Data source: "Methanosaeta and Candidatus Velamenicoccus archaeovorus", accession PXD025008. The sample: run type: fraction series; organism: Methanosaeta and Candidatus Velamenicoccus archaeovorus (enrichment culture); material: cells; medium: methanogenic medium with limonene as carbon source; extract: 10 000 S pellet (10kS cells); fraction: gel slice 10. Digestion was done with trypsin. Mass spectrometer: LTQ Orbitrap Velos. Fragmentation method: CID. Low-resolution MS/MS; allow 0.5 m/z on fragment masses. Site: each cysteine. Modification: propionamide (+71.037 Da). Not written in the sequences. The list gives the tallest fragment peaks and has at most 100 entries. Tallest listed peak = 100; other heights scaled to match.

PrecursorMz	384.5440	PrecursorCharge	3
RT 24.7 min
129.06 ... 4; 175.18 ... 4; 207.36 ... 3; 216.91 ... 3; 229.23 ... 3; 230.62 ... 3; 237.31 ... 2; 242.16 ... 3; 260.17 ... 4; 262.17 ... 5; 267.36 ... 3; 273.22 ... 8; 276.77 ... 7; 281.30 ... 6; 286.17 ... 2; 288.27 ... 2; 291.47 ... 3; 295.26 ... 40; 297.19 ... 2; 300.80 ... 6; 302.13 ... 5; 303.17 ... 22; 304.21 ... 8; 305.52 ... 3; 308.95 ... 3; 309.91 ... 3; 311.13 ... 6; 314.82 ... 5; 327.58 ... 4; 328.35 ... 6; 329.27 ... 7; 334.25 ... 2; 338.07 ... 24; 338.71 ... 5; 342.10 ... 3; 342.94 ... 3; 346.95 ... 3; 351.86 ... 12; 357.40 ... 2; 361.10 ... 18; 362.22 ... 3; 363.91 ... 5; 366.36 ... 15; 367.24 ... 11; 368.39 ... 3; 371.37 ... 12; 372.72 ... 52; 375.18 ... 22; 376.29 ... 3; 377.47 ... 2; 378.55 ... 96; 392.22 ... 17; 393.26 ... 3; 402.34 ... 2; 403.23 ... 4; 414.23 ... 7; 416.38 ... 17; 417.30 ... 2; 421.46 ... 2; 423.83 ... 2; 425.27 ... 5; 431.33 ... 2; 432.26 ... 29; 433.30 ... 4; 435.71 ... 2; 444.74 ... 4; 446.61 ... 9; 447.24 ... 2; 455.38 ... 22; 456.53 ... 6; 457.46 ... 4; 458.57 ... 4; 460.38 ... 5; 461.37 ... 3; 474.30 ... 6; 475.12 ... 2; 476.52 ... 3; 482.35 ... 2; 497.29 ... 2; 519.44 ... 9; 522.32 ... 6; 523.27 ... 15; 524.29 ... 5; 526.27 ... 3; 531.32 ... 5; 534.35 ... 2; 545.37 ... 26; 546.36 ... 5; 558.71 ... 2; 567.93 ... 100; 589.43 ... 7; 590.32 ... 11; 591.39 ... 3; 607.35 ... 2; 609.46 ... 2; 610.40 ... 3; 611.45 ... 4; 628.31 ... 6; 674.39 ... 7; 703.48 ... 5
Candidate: QLHVEIEQR
ID confidence: 0.99
Mods: none
Error: +0.6 ppm
Cleavages seen: 6 of 8
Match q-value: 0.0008
Observed mass: 1150.610 Da
Explained peaks: 175.18 (y1), 242.16 (b2), 273.22 (y4 2+), 295.26 (b5-H2O 2+), 303.17 (y2), 338.07 (y5 2+), 351.86 (b6-H2O 2+), 361.10 (b6 2+ or b3-H2O), 378.55 (precursor-H2O 3+), 416.38 (b7-H2O 2+), 432.26 (y3), 433.30 (y3 iso1), 545.37 (y4), 546.36 (y4 iso1), 607.35 (b5), 674.39 (y5)